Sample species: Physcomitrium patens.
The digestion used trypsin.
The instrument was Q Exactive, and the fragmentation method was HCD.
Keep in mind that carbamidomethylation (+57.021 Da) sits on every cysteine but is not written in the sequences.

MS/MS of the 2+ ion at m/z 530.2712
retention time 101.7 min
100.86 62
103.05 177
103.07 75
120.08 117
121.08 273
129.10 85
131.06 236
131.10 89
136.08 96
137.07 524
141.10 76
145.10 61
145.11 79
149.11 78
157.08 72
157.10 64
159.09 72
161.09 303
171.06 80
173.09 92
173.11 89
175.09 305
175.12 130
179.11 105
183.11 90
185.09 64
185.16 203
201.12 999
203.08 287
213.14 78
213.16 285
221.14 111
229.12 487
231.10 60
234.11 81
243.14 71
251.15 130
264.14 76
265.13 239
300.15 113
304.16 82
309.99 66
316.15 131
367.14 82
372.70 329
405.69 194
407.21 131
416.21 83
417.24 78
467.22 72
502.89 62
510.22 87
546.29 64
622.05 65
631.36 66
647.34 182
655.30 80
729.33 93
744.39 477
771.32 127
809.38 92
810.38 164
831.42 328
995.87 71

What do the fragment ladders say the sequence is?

At charge 2+, a precursor m/z of 530.2712 gives a neutral mass of 1058.528 Da.

y-ion series, C-terminus onward, starting at 19.018 (water plus a proton):
y1 175.12: +156.10 = R
y2 304.16: +129.04 = E
y3 417.24: +113.08 = L/I
y4 546.29: +129.05 = E
y5 647.34: +101.05 = T
y6 744.39: +97.05 = P
y7 831.42: +87.03 = S
Beyond the last y ion, up to the whole peptide (MH+): 228.12 = maybe D + L/I, or E + V; order not shown

The b series goes from the N-terminus, and its starting value is a proton (1.007):
b2 229.12: +228.11 = maybe D + L/I, or E + V, or M + P; order not shown
b3 316.15: +87.03 = S

These steps get as far as [gap 228.11]SPTELER, leaving the gaps open. I and L are not distinguished.

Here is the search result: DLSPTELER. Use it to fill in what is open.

228.11 = DL (calculated 228.111)
Peptide mass: 1058.524 Da (calculated).

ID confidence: almost certain, 99%
Assigned peaks:
- y1, 175.12
- a2, 201.12
- b2, 229.12
- y4-NH3 2+, 265.13
- y2, 304.16
- b3, 316.15
- y6 2+, 372.70
- y7-H2O 2+, 407.21
- y7 2+, 416.21
- y3, 417.24
- y4, 546.29
- y5, 647.34
- y6, 744.39
- y7, 831.42